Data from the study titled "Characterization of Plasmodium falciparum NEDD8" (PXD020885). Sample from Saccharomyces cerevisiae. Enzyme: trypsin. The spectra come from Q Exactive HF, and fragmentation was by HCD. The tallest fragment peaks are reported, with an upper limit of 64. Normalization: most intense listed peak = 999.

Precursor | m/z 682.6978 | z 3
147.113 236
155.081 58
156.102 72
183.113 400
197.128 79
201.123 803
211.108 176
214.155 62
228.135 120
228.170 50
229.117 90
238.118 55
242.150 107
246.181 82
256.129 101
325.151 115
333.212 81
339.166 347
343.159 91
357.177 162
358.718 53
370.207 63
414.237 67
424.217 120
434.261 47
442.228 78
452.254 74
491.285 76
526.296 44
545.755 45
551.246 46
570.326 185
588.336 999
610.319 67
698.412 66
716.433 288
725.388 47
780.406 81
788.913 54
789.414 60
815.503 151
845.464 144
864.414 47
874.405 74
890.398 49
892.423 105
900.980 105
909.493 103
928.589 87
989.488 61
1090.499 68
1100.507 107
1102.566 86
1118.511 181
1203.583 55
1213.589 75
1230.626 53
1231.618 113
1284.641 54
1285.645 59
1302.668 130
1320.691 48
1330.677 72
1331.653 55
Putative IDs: unknown